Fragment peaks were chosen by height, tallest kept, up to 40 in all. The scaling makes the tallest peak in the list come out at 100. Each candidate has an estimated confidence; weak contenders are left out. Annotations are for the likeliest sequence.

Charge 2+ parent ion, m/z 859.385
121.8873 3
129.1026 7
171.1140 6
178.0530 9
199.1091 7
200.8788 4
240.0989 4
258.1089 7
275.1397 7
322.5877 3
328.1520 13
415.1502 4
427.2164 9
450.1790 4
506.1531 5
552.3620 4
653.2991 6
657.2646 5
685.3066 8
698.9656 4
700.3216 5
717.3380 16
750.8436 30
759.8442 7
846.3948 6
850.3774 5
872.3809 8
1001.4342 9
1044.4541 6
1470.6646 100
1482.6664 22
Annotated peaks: 846.3948 y8 | 427.2164 b3 +[Acetyl]-MRP | 872.3809 b8 | 1001.4342 b9 +E | 700.3216 y7-17 | 850.3774 precursor-18^2
Putative peptide: [Acetyl]-MRPEGAGMELGGGEER
Confidence: 0.60
Alternative assignments: something unlisted - 0.40
Measured neutral mass: 1716.755 Da

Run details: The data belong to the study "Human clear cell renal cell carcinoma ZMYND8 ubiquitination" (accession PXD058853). organism=Homo sapiens. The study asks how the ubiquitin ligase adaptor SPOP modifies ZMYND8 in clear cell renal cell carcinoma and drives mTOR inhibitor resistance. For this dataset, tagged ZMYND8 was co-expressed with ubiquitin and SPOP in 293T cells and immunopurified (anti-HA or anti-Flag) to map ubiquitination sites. Recorded for this sample: strain: HEK293T; material: cell lysate immunoprecipitate; genotype: overexpression of tagged ZMYND8, ubiquitin and SPOP. The protease used was trypsin. Instrument used: LTQ Orbitrap Elite. Where isotope peaks gave a fragment's charge, it was converted to its singly charged m/z.